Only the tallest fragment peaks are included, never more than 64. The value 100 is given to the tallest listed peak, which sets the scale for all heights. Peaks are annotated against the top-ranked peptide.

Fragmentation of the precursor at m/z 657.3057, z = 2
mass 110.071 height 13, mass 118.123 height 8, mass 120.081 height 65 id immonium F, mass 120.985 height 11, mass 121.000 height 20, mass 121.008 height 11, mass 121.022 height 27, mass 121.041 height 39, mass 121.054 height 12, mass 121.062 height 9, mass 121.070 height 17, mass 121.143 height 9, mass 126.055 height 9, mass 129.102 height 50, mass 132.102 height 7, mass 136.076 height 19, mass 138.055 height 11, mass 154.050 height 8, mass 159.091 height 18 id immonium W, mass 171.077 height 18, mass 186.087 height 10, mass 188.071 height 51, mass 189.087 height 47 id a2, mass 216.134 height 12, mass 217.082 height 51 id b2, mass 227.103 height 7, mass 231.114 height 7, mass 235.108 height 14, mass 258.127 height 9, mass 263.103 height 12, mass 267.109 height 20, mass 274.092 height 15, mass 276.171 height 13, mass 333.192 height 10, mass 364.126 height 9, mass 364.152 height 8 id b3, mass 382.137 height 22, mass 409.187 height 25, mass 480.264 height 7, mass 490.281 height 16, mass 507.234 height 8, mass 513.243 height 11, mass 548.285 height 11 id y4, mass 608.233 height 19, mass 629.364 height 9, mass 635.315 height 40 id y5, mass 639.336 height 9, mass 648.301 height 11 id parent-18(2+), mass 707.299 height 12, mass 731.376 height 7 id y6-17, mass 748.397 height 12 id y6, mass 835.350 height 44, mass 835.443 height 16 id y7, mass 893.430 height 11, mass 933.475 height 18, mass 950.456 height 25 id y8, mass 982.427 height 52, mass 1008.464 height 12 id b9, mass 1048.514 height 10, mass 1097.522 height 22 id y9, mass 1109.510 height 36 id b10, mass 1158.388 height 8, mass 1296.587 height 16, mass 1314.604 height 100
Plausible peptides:
- SEFDSISKNTW (prob. 0.99)
Molecular formula: C58H84N14O21
Monoisotopic mass: 1312.5935 Da
Explained intensity: 30%
Bonds covered: 8 of 10
Protein match: Protein ILRUN (ILRUN, Q9H6K1)
Protein positions: 233-243
Species: Homo sapiens
Measured neutral mass: 1312.597 Da
Order not shown by the fragments: S1-E2, K8-N9
Apparently also in the isolation window: HEDPEVQFKW (2+, m/z 657.81): 267.109: b2; 333.192: y2; 382.137: b3; 480.264: y3; 608.233: b5; 707.299: b6; 982.427: b8; 1048.514: y8

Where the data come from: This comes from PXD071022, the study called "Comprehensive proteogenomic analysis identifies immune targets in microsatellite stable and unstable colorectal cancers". The sample derives from Homo sapiens. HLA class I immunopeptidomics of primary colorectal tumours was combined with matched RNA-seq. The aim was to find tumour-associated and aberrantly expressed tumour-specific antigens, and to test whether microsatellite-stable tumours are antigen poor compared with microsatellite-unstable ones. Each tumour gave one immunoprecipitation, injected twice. Protease digestion: not performed. MS instrument: Orbitrap Ascend.